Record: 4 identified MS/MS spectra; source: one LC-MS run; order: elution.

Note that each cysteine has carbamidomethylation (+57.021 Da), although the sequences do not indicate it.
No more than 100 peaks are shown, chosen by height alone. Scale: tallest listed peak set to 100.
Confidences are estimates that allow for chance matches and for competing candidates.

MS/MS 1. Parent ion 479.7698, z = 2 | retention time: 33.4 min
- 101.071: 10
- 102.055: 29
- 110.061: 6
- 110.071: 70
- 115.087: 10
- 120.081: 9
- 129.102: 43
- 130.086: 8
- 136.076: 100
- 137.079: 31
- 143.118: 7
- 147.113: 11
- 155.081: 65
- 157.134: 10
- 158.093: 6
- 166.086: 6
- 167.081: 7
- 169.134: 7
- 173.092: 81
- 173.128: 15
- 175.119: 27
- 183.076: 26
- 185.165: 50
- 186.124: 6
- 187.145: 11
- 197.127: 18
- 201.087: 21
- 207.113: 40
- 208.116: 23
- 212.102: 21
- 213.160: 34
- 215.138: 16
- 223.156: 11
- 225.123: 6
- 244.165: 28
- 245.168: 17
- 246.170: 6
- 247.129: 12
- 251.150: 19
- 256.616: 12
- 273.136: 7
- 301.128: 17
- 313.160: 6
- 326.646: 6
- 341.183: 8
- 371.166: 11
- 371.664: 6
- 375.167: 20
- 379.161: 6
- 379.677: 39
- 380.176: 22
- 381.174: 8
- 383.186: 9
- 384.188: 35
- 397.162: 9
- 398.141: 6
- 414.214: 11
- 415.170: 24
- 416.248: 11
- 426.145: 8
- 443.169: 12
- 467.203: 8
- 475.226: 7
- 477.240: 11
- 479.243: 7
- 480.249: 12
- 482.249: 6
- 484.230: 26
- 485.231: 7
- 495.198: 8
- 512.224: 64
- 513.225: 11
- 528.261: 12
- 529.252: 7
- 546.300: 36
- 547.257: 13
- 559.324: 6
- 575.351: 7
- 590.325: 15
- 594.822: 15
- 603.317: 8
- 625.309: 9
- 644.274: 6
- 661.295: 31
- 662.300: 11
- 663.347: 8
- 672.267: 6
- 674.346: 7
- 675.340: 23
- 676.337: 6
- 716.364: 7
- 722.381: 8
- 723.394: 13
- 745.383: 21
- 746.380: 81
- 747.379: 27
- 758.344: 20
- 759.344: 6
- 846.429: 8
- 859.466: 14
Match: VLAEGGLGSR
Posterior probability: 0.99
Annotation: 102.06 = imm. E; 158.09 = y1-NH3; 175.12 = y1; 185.17 = a2; 213.16 = b2; 546.30 = y6; 675.34 = y7; 676.34 = y7 isotope; 746.38 = y8; 747.38 = y8 isotope; 859.47 = y9

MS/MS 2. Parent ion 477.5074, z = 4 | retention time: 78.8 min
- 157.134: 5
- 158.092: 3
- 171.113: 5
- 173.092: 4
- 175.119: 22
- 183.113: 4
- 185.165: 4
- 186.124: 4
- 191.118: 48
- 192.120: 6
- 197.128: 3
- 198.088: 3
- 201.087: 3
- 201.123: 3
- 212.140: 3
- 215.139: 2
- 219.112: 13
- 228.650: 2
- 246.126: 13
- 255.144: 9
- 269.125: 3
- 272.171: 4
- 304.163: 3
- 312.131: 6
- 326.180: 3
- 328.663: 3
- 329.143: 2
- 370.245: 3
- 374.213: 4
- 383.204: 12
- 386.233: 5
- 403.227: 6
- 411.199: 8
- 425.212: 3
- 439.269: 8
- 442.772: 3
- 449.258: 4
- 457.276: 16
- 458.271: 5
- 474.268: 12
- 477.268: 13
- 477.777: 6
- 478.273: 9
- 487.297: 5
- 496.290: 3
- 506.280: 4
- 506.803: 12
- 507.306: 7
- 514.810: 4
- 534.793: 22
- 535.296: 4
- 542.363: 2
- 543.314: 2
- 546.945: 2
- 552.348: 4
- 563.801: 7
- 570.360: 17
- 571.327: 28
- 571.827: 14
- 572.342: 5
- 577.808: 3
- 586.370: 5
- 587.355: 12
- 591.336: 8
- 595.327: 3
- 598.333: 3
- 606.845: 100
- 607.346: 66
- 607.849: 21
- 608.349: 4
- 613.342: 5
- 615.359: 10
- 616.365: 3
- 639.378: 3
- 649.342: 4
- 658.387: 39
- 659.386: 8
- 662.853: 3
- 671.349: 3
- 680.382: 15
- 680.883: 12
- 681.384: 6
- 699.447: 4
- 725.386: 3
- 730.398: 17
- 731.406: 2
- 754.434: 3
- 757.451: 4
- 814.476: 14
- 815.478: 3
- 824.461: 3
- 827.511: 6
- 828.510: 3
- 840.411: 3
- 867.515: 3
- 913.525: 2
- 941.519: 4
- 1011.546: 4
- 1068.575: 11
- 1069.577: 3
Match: VGIFGHSMGGHGALVLAQR
Posterior probability: 0.90
Annotation: 158.09 = y1-NH3; 175.12 = y1; 374.21 = y3; 474.27 = b5; 487.30 = y4; 586.37 = y5; 699.45 = y6; 827.51 = y8; 828.51 = y8 isotope

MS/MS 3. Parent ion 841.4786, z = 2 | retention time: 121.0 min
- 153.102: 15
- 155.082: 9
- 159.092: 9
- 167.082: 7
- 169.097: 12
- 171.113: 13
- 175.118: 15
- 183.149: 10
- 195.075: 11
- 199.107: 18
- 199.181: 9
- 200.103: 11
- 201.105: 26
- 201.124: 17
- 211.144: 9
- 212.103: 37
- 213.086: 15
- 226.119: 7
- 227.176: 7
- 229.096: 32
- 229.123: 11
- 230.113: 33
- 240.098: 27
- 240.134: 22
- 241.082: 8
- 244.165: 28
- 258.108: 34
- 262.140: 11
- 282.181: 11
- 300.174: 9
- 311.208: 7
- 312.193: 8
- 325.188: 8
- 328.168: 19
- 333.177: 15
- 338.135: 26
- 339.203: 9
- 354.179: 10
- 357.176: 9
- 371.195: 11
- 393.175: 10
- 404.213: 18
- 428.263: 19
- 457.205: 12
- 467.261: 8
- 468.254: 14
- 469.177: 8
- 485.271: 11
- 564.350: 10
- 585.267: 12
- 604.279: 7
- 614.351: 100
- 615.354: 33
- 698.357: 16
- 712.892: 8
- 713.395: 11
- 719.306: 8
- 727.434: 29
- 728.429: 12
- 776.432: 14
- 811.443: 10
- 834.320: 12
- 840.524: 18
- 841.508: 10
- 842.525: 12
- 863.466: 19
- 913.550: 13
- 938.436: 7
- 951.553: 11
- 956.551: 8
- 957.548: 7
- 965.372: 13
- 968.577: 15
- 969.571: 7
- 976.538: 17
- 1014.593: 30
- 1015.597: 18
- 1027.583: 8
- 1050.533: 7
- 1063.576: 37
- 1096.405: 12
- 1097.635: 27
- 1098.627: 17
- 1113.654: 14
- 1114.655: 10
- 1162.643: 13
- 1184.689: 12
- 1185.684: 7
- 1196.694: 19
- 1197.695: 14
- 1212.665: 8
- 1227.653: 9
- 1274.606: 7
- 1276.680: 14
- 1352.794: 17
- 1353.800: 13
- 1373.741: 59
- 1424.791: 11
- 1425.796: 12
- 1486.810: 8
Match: DLTPAAVTGTLTIPVGR
Posterior probability: 0.90
Annotation: 175.12 = y1; 201.12 = a2; 229.12 = b2; 428.26 = y4; 727.43 = y15 2+; 913.55 = y9; 1014.59 = y10; 1015.60 = y10 isotope; 1113.65 = y11; 1114.66 = y11 isotope; 1184.69 = y12; 1185.68 = y12 isotope; 1352.79 = y14; 1353.80 = y14 isotope
Apparently also in the isolation window: QEPMVEQLLPLAADK (2+), giving 258.11 = b2; 262.14 = y2; 333.18 = y3; 404.21 = y4; 614.35 = y6; 840.52 = y8; 968.58 = y9; 1196.69 = y11; 1424.79 = y13

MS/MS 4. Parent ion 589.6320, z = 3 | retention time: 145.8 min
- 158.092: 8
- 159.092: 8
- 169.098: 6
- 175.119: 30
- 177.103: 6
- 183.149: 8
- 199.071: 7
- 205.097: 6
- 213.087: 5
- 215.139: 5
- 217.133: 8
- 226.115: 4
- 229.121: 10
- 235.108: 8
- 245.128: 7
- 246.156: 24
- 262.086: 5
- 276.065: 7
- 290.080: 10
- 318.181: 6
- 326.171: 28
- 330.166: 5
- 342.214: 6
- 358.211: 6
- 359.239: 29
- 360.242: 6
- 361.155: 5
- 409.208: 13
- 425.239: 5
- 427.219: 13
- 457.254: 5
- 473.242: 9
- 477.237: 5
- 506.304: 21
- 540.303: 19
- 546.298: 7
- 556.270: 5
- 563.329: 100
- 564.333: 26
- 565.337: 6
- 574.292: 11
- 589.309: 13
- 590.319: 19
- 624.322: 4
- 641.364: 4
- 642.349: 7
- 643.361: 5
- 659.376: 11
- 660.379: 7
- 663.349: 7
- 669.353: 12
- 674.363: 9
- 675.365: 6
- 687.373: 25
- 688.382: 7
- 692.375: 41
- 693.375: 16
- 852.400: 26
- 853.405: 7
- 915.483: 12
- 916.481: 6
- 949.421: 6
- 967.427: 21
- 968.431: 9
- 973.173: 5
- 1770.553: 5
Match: FPLDTLLDCEGFLAR
Posterior probability: 0.99
Annotation: 158.09 = y1-NH3; 175.12 = y1; 177.10 = internal-GF-CO; 205.10 = internal-GF; 215.14 = internal-TL; 217.13 = a2; 245.13 = b2; 246.16 = y2; 262.09 = internal-CE-CO; 276.07 = internal-DC; 290.08 = internal-CE; 318.18 = internal-GFL; 326.17 = internal-PLD; 330.17 = internal-LDT; 342.21 = y3-NH3; 358.21 = b3; 359.24 = y3; 360.24 = y3 isotope; 427.22 = internal-PLDT; 473.24 = b4; 506.30 = y4; 540.30 = internal-PLDTL; 546.30 = y5-NH3; 556.27 = b5-H2O; 563.33 = y5; 564.33 = y5 isotope; 565.34 = y5 2nd isotope; 574.29 = b5; 659.38 = a6; 660.38 = a6 isotope; 669.35 = b6-H2O; 674.36 = y6-H2O; 675.37 = y6-H2O isotope; 687.37 = b6; 688.38 = b6 isotope; 692.38 = y6; 693.38 = y6 isotope; 852.40 = y7; 853.41 = y7 isotope; 915.48 = b8; 916.48 = b8 isotope; 949.42 = y8-H2O; 967.43 = y8; 968.43 = y8 isotope

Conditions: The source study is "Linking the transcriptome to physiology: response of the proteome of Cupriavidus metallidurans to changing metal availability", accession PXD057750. In terms of species, the sample is from Cupriavidus metallidurans CH34. The protein sample was treated with trypsin for digestion. Fragment spectra were generated by HCD and measured on Orbitrap Exploris 480.